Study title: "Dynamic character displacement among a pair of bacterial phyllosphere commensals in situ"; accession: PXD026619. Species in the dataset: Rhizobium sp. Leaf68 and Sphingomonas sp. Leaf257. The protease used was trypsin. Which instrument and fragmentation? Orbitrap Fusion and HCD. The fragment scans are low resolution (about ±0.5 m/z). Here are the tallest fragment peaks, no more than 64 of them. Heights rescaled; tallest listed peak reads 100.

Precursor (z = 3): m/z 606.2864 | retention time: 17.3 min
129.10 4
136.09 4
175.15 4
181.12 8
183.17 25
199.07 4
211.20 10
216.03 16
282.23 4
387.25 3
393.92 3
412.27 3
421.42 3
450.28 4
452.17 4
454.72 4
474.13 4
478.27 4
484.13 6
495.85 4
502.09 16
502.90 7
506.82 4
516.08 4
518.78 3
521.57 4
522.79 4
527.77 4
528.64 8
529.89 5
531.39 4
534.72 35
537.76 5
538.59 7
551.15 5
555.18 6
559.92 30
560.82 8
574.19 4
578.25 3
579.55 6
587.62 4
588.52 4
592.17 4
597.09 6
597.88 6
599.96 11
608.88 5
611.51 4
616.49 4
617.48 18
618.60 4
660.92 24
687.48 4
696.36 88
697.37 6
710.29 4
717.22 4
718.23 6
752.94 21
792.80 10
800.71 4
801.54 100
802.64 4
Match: SQPIASN[Deamidated]DTEEGRAANR (favoured, 75%) / SQPIASNDTEEGRAAN[Deamidated]R (outside chance, 20%)
Localization is not certain.
Peaks accounted for under the best match: 175.15 [y1] | 216.03 [b2] | 502.09 [y9^2+] | 534.72 [y15^3+] | 559.92 [y10^2+] | 617.48 [y11^2+] | 660.92 [y12^2+] | 696.36 [y13^2+] | 752.94 [y14^2+] | 792.80 [y15-18^2+ or y15-17^2+] | 801.54 [y15^2+]